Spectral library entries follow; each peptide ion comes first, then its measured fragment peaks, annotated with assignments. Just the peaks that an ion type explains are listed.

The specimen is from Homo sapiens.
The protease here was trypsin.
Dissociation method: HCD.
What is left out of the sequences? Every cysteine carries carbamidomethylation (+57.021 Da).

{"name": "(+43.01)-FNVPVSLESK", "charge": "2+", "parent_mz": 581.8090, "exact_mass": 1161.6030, "ions": {"84.0448": [12, "immonium E-H2O"], "84.0812": [10, "immonium K-NH3"], "86.0968": [100, "immonium L/I"], "87.0558": [21, "immonium N"], "102.0553": [5, "immonium E"], "120.0808": [65, "immonium F"], "129.1023": [16, "y1-H2O"], "130.0858": [8, "y1-NH3"], "147.1125": [8, "y1"], "163.0863": [44, "a1"], "169.1328": [10, "internal VP-CO"], "173.1280": [3, "internal SL-CO"], "183.1125": [5, "internal SL-H2O"], "191.0812": [58, "b1"], "197.1290": [9, "internal VP"], "201.1229": [8, "internal SL"], "214.1183": [2, "internal NV"], "234.1444": [8, "y2"], "284.1593": [5, "internal PVS"], "288.0970": [4, "b2-NH3"], "305.1241": [56, "b2"], "330.1631": [3, "internal SLE"], "345.1775": [4, "y3-H2O"], "363.1862": [5, "y3"], "476.2721": [4, "y4"], "526.2869": [11, "internal PVSLE"], "563.3003": [13, "y5"], "662.3693": [11, "y6"], "741.4064": [4, "y7-H2O"], "759.4226": [54, "y7"], "858.4916": [3, "y8"]}}
Conf.: 99%

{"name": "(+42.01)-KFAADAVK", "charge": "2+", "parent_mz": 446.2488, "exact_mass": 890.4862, "ions": {"120.0793": [19, "immonium F"], "129.1007": [78, "y1-H2O"], "130.0847": [71, "y1-NH3"], "143.1163": [14, "a1"], "147.1111": [100, "y1"], "171.1111": [37, "b1"], "219.1123": [9, "internal FA"], "246.1808": [31, "y2"], "258.1080": [26, "internal AAD"], "290.1851": [9, "a2"], "301.1522": [13, "b2-NH3"], "317.2177": [37, "y3"], "329.1449": [40, "internal AADA"], "405.1756": [20, "internal FAAD"], "432.2413": [10, "y4"], "437.7357": [31, "precursor-NH3(2+)"], "460.2518": [18, "b4"], "503.2811": [20, "y5"], "557.2706": [13, "b5-H2O"], "558.2548": [53, "b5-NH3"], "574.3187": [75, "y6"], "575.2812": [35, "b5"], "628.3082": [10, "b6-H2O"], "629.2914": [57, "b6-NH3"], "646.3181": [22, "b6"], "721.3865": [83, "y7"]}}
Conf.: 99%

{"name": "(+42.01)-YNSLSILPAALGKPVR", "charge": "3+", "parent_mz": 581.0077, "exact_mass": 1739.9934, "ions": {"136.0762": [22, "immonium Y"], "141.1024": [18, "internal PA-CO"], "158.0932": [8, "y1-NH3"], "169.0975": [20, "internal PA"], "171.1137": [9, "internal LG"], "173.1288": [10, "internal SL-CO"], "175.1196": [45, "y1"], "183.1135": [72, "internal SL-H2O"], "186.1243": [8, "y3(2+)"], "197.1285": [8, "internal PV"], "201.1239": [73, "internal SL"], "240.1347": [32, "internal PAA"], "320.1242": [67, "b2"], "325.2231": [7, "internal KPV"], "353.2209": [8, "internal LPAA"], "354.2161": [6, "y3-NH3"], "371.2416": [42, "y3"], "454.7873": [56, "y9(2+)"], "556.3575": [100, "y5"], "669.4438": [44, "y6"], "702.3506": [26, "b6-H2O"], "720.3574": [21, "b6"], "740.4830": [41, "y7"], "811.5204": [27, "y8"], "833.4417": [43, "b7"], "908.5715": [97, "y9"]}}
Conf.: 99%

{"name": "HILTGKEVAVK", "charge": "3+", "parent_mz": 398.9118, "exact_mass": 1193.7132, "ions": {"102.0554": [6, "immonium E"], "110.0718": [44, "immonium H"], "129.1025": [100, "y1-H2O"], "130.0865": [38, "y1-NH3"], "143.1176": [7, "internal VA-CO"], "147.1131": [43, "y1"], "171.1128": [8, "internal VA"], "186.1238": [10, "internal GK"], "223.1555": [32, "a2"], "246.1812": [11, "y2"], "251.1503": [37, "b2"], "300.1559": [9, "internal EVA"], "317.2191": [13, "y3"], "346.2249": [10, "b3-H2O"], "364.2348": [9, "b3"], "381.2210": [13, "b7-H2O(2+)"], "390.2269": [13, "b7(2+)"], "392.9091": [4, "precursor-H2O(3+)"], "393.2403": [6, "precursor-NH3(3+)"], "439.7604": [10, "b8(2+)"], "447.2691": [5, "b4-H2O"], "465.2833": [4, "b4"], "472.7929": [9, "y9(2+)"], "475.2797": [10, "b9(2+)"], "504.2940": [5, "b5-H2O"], "522.3021": [10, "b5"], "527.3195": [7, "y5-H2O"], "545.3297": [22, "y5"], "650.3965": [5, "b6"], "831.4898": [7, "y8"]}}
Conf.: 99%

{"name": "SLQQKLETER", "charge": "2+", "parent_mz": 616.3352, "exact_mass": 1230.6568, "ions": {"101.0715": [45, "immonium Q"], "173.1287": [74, "a2"], "175.1192": [37, "y1"], "201.1235": [33, "b2"], "242.1508": [6, "internal LQ"], "257.1246": [20, "internal QQ"], "257.1606": [10, "internal QK"], "304.1623": [7, "y2"], "329.1810": [24, "b3"], "405.2100": [28, "y3"], "443.2427": [8, "y7-H2O(2+)"], "443.7373": [7, "y7-NH3(2+)"], "457.2371": [13, "b4"], "507.2727": [69, "y8-H2O(2+)"], "507.7665": [100, "y8-NH3(2+)"], "516.2791": [44, "y8(2+)"], "534.2521": [38, "y4"], "568.3145": [11, "b5-NH3"], "572.8203": [19, "y9(2+)"], "607.3285": [23, "precursor-H2O(2+)"], "607.8212": [53, "precursor-NH3(2+)"], "647.3365": [75, "y5"], "698.4143": [13, "b6"], "775.4340": [55, "y6"], "827.4554": [6, "b7"], "886.4646": [14, "y7-NH3"], "903.4902": [71, "y7"], "1014.5211": [11, "y8-NH3"], "1031.5464": [37, "y8"]}}
Conf.: 99%